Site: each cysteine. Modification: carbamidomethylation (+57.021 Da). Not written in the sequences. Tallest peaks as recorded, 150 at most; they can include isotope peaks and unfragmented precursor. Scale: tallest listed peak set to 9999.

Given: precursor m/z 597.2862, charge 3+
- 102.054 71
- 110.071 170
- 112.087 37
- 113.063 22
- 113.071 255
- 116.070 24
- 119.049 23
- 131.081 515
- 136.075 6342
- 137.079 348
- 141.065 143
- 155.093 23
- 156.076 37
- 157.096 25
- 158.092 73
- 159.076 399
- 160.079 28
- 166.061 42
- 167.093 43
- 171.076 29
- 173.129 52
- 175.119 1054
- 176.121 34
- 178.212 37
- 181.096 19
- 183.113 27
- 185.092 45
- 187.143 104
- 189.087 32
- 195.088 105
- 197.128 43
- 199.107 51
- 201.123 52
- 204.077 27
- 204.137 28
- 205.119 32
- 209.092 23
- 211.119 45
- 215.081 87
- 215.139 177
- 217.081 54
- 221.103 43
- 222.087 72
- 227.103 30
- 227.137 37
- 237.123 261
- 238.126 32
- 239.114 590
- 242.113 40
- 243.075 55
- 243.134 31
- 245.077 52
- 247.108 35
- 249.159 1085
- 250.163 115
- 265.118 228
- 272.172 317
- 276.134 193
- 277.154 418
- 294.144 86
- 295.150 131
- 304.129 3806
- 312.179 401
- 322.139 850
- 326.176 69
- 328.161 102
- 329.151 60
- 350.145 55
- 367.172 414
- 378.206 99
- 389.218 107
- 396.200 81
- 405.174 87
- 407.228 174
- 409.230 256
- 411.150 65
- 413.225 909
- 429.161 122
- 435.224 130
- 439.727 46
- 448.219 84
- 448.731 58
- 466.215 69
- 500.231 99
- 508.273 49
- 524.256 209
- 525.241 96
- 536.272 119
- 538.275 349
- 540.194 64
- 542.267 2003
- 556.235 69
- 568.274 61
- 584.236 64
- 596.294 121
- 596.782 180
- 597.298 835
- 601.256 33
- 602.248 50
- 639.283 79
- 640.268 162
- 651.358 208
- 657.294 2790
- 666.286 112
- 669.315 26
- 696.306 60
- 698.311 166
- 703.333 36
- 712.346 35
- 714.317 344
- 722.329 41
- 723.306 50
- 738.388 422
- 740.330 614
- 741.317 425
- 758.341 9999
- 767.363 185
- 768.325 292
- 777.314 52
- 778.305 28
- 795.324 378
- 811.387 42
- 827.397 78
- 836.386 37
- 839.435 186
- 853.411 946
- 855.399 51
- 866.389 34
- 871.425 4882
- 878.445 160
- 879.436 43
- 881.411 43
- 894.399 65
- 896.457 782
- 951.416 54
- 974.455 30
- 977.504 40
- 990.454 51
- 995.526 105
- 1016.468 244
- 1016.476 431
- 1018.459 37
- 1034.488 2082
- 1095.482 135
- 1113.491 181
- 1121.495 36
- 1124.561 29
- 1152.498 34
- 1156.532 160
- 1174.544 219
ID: THQPSDEVGTSIEHPR
Assignment confidence: 0.90
Mods: none | Bonds covered: 13 of 15 | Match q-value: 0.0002 | Measured neutral mass: 1788.837 Da | Stretches of unproven order: T1-H2, P4-S5
Annotation:
102.05	imm(E)
110.07	imm(H)
112.09	imm(R-NH3)
158.09	y1-NH3
175.12	y1
176.12	y1 13C
205.12	y3 2+
211.12	a2
221.10	b2-H2O
239.11	b2
272.17	y2
276.13	b5 2+
350.15	b3-NH3
367.17	b3
409.23	y3
439.73	y8-H2O 2+
448.73	y8 2+
538.28	y4
651.36	y5
666.29	b6
703.33	y13-H2O 2+
712.35	y13 2+
738.39	y6
767.36	y14-H2O 2+
777.31	b7-H2O
778.31	b7-NH3
795.32	b7
836.39	y15-NH3 2+
839.44	y7
878.45	y8-H2O
879.44	y8-NH3
894.40	b8
896.46	y8
951.42	b9
995.53	y9
1121.50	b11-H2O
1124.56	y10

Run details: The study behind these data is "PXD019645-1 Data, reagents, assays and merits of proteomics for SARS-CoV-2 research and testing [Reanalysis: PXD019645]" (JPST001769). Digestion was done with trypsin. Spectrometer: Orbitrap Fusion Lumos.